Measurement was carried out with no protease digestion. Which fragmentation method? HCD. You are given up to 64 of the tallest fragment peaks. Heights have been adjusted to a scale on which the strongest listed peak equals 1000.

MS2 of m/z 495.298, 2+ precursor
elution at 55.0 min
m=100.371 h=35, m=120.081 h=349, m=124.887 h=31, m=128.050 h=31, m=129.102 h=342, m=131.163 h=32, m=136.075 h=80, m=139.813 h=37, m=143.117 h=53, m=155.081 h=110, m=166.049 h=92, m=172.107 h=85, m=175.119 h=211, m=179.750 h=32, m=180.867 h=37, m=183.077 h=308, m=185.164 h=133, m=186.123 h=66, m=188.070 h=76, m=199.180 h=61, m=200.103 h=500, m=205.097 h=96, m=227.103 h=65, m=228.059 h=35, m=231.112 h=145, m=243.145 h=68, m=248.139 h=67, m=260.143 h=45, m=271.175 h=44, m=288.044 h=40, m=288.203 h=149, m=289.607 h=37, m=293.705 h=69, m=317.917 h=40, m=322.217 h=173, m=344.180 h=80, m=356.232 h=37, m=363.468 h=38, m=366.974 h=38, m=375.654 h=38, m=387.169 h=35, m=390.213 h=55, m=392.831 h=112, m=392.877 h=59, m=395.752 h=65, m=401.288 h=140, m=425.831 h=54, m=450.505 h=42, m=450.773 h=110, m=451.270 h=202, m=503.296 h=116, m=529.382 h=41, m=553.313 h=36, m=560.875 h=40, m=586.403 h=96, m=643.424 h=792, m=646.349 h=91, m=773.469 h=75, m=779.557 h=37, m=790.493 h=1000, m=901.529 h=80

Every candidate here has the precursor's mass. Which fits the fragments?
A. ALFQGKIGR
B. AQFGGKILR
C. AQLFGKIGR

B

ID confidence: almost certain
Assignments:
ion	m/z
y1 +R	175.119
y2 +L	288.203
y3 +I	401.288
y4 +K	529.382
y5 +G	586.403
y5++	293.705
y6 +G	643.424
y6++	322.217
y7 +F	790.493
y7++	395.752
b2 +AQ	200.103
y2-NH3	271.175
y7-NH3	773.469
y8-NH3	901.529
y8-NH3++	451.270
b2-NH3	183.077
b4-NH3	387.169
a2	172.107
int. GK	186.123
int. FG	205.097
int. GGK	243.145
int. FGGK	390.213
imm(F)	120.081